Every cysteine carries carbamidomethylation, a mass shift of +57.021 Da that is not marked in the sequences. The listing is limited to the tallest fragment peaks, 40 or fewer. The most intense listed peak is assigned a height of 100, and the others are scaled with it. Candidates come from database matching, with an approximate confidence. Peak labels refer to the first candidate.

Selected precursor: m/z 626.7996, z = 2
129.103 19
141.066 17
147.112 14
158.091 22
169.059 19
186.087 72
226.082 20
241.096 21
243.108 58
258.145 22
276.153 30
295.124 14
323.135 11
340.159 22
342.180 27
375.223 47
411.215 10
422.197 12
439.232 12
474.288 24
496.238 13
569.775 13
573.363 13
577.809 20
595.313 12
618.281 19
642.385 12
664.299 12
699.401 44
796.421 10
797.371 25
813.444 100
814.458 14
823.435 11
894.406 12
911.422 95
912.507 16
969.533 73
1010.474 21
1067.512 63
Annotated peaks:
147.112 → y1+
276.153 → y2+
375.223 → y3+
474.288 → y4+
573.363 → y5+
797.371 → y7+
911.422 → y8+
1010.474 → y9+
1067.512 → y10+
569.775 → y11++
186.087 → b2+
243.108 → b3+
342.180 → b4+
129.103 → y1-H2O+
258.145 → y2-H2O+
642.385 → y6-H3PO4+
699.401 → y7-H3PO4+
813.444 → y8-H3PO4+
894.406 → y8-NH3+
912.507 → y9-H3PO4+
969.533 → y10-H3PO4+
169.059 → b2-NH3+
226.082 → b3-NH3+
158.091 → a2+
577.809 → prec-H3PO4++
618.281 → prec-NH3++
Leading candidate: NAGVNGS(+79.97)VVVEK (prob. 0.99)
Elemental formula: C49H86N15O21P; Monoisotopic mass: 1251.5860 Da; Explained intensity: 82%; Bonds covered: 10 of 11; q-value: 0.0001

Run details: Sample conditions: organism: Physcomitrella patens. The peptides come from proteins digested with trypsin. Data were collected on TripleTOF 5600.